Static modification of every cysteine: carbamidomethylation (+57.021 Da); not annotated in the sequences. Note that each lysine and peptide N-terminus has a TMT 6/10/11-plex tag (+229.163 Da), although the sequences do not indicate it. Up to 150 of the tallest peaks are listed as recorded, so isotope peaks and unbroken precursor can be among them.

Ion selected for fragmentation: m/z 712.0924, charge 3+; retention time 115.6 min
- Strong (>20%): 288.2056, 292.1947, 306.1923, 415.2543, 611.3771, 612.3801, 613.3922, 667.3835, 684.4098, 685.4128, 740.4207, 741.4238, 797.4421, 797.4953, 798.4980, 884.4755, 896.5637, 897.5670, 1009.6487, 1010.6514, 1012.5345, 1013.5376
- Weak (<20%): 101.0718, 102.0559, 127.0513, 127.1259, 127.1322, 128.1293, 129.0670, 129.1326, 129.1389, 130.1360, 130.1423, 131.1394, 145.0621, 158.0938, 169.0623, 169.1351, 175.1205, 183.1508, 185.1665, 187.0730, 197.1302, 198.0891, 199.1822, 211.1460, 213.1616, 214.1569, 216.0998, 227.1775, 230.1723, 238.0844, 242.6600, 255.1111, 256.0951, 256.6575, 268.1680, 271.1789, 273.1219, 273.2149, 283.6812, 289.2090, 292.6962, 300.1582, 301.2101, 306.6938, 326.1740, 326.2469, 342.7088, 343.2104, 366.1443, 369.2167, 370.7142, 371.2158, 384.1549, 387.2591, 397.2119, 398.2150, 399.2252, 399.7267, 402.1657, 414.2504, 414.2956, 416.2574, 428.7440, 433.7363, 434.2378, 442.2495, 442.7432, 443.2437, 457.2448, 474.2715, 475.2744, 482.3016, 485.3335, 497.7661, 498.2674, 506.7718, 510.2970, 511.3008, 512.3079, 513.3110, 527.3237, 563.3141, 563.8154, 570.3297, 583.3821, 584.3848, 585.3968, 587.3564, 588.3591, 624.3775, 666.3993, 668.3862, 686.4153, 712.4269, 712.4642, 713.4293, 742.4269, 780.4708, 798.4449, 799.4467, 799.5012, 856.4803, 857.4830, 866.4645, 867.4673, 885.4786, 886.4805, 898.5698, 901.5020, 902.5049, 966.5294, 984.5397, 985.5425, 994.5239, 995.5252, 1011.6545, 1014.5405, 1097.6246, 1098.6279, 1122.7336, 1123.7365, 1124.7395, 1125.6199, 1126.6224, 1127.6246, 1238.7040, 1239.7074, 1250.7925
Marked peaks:
y1	175.12
y2	288.21
y4	474.27
y5	587.36
y6	684.41
y6++	342.71
y7	797.50
y8	896.56
y9	1009.65
y10	1122.73
y11	1250.79
b1	301.21
b2	415.25
b3	512.31
b4	611.38
b5	740.42
b6	797.44
b7	884.48
b8	1012.53
b9	1125.62
b10	1238.70
y1-NH3	158.09
y2-NH3	271.18
y4-NH3	457.24
y5-NH3	570.33
y6-H2O	666.40
y6-NH3	667.38
y7-NH3	780.47
b7-H2O	866.46
b8-H2O	994.52
a1	273.21
a2	387.26
a4	583.38
a5	712.43
a7	856.48
a8	984.54
a9	1097.62
internal-GS-H2O	127.05
internal-GS	145.06
internal-EG-H2O	169.06
internal-PV-CO	169.14
internal-IP-CO	183.15
internal-IV-CO	185.17
internal-EG	187.07
internal-PV	197.13
internal-SQ-H2O	198.09
internal-II-CO	199.18
internal-IP	211.15
internal-IV	213.16
internal-SQ	216.10
internal-II	227.18
internal-GSQ-H2O	255.11
internal-PLG	268.17
internal-GSQ	273.12
internal-LGE	300.16
internal-PVE	326.17
internal-IIV	326.25
internal-PLGE	397.21
internal-EGSQ	402.17
internal-PLGEL	510.30
Q immonium	101.07
E immonium	102.06
tag ion	230.17
reporter	127.13
reporter	127.13
reporter	128.13
reporter	129.13
reporter	129.14
reporter	130.14
reporter	130.14
reporter	131.14
y2 iso1	289.21
y6++ iso1	343.21
internal-PLGE iso1	398.22
b2 iso1	416.26
y4 iso1	475.27
internal-PLGEL iso1	511.30
b3 iso1	513.31
a4 iso1	584.38
y5 iso1	588.36
b4 iso1	612.38
y6-NH3 iso1	668.39
y6 iso1	685.41
y6 iso2	686.42
a5 iso1	713.43
b5 iso1	741.42
b5 iso2	742.43
b6 iso1	798.44
y7 iso1	798.50
b6 iso2	799.45
y7 iso2	799.50
a7 iso1	857.48
b7-H2O iso1	867.47
b7 iso1	885.48
b7 iso2	886.48
y8 iso1	897.57
y8 iso2	898.57
a8 iso1	985.54
b8-H2O iso1	995.53
y9 iso1	1010.65
y9 iso2	1011.65
b8 iso1	1013.54
b8 iso2	1014.54
a9 iso1	1098.63
y10 iso1	1123.74
y10 iso2	1124.74
b9 iso1	1126.62
b9 iso2	1127.62
b10 iso1	1239.71
Hits:
#1 ANPVEGSQIIVIPLGELR [99%]
Chemical formula: C93[13C]4H165N24[15N]O28
Mass error: +9.0 ppm
Explained intensity: 85%
Bonds covered: 16 of 17
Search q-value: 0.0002
Protein match: FAD-dependent pyridine nucleotide-disulphide oxidoreductase (Dhaf_0250, B8G0P9)
Position in protein: 491-508
Order not shown by the fragments: G15-E16

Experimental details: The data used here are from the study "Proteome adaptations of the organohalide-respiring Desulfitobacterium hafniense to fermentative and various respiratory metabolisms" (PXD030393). Derived from Desulfitobacterium hafniense DCB-2. Sample details: strain: DCB-2; material: cells; extract: OFF-Gel peptide fraction; fraction: 02. Digest: trypsin. The fragmentation method was HCD, and the measurements were made on Orbitrap Fusion Lumos.